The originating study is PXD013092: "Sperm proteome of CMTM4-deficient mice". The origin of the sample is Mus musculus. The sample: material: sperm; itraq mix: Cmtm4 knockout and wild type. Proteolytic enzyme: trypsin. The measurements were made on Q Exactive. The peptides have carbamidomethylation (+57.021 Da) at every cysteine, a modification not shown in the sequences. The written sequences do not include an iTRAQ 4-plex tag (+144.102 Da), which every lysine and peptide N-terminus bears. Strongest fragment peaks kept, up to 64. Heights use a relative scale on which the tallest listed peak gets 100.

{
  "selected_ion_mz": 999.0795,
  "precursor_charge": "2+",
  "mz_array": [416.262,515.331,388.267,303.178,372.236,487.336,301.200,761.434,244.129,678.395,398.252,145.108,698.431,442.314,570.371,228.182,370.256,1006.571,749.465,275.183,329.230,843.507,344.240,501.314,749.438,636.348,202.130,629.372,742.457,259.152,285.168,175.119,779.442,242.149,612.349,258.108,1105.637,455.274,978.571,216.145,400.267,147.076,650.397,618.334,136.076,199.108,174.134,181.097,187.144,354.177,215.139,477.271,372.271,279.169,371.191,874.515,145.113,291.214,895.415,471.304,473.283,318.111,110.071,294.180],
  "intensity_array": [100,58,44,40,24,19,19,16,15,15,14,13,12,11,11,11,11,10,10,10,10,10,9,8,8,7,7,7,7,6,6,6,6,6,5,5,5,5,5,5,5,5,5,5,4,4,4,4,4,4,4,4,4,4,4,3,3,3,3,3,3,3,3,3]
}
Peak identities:
m/z 279.17: y2
m/z 477.27: y4
m/z 749.47: y5
m/z 1105.64: y8
m/z 202.13: b1
m/z 303.18: b2
m/z 416.26: b3
m/z 515.33: b4
m/z 678.40: b5
m/z 779.44: b6
m/z 285.17: b2-H2O
m/z 398.25: b3-H2O
m/z 761.43: b6-H2O
m/z 874.52: b7-H2O
m/z 174.13: a1
m/z 275.18: a2
m/z 388.27: a3
m/z 487.34: a4
m/z 650.40: a5
m/z 181.10: int(PT-H2O)
m/z 187.14: int(TL-CO)
m/z 199.11: int(PT)
m/z 215.14: int(TL)
m/z 242.15: int(LQ)
m/z 258.11: int(QE)
m/z 370.26: int(KP)
m/z 371.19: int(LQE)
m/z 372.27: int(VK)
m/z 471.30: int(KPT)
m/z 501.31: int(EVK)
m/z 570.37: int(VKPT)
m/z 629.37: int(QEVK)
m/z 136.08: Y immonium
m/z 145.11: tag ion
Likeliest peptide: GTLVYTLQEVKPTLF
Estimated confidence: 99%
Calculated monoisotopic mass: 1996.1488 Da | Cleavages seen: 10 of 14 | Species: Mus musculus | Neutral mass: 1996.144 Da | Residues whose order the peaks leave open: Q8-V10, P12-T13, L14-F15